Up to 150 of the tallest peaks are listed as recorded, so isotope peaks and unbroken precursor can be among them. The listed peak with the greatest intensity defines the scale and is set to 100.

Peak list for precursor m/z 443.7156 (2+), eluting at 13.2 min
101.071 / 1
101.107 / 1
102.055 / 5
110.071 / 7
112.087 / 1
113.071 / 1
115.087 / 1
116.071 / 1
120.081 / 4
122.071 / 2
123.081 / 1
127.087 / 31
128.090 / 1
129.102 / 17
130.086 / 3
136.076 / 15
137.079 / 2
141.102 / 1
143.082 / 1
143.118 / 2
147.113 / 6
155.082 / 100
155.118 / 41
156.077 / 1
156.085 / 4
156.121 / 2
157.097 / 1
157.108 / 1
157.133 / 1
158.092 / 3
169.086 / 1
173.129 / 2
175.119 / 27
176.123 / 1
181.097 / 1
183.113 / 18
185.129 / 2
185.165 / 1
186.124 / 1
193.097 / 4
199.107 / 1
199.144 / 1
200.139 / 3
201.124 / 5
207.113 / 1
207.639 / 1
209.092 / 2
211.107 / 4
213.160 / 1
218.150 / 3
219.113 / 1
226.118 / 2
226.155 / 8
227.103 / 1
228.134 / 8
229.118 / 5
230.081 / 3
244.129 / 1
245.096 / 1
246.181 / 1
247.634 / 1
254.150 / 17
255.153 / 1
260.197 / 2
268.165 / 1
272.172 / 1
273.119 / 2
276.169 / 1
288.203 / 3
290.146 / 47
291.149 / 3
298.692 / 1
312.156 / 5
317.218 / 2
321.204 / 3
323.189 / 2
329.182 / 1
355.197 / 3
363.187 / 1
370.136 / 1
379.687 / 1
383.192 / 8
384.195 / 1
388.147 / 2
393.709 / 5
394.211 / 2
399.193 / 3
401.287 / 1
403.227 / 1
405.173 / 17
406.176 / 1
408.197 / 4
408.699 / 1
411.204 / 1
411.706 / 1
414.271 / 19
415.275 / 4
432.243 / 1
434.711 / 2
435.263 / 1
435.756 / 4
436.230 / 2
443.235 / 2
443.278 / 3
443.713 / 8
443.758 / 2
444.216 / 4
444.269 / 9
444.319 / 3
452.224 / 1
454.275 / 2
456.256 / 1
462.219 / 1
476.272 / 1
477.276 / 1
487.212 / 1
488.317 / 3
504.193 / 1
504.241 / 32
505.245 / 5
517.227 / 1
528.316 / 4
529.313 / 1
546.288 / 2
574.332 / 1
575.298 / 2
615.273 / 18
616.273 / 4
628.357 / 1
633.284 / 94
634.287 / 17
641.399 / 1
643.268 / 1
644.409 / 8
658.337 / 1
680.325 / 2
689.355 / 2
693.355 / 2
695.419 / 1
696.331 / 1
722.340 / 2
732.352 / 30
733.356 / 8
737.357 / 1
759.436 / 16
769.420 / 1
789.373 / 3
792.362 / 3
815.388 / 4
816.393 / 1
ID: [Delta:H(2)C(2)]-AGVEVDDR [probable]
Modifications: an acetaldehyde adduct on the N-terminus | Monoisotopic mass: 885.4192 Da | Error: -2.9 ppm | Intensity explained: 61% | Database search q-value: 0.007 | Order taken from the database: none
Fragment ions:
* 102.055 = immonium E
* 112.087 = immonium R-17
* 127.087 = a2
* 128.090 = a2 13C
* 129.102 = int. GV-28
* 155.082 = b2
* 156.085 = b2 13C
* 157.097 = int. GV
* 157.108 = y1-18
* 158.092 = y1-17
* 175.119 = y1
* 176.123 = y1 13C
* 201.124 = int. VE-28
* 211.107 = int. VE-18
* 226.155 = a3
* 229.118 = int. VE
* 254.150 = b3
* 255.153 = b3 13C
* 273.119 = y2-17
* 290.146 = y2
* 291.149 = y2 13C
* 355.197 = a4
* 383.192 = b4
* 384.195 = b4 13C
* 388.147 = y3-17
* 405.173 = y3
* 406.176 = y3 13C
* 434.711 = prec-18^2
* 487.212 = y4-17
* 504.241 = y4
* 505.245 = y4 13C
* 615.273 = y5-18
* 616.273 = y5-18 13C
* 633.284 = y5
* 634.287 = y5 13C
* 732.352 = y6
* 733.356 = y6 13C
* 789.373 = y7

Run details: Digestion: trypsin. MS2 spectra: HCD, acquired on Orbitrap Exploris 480.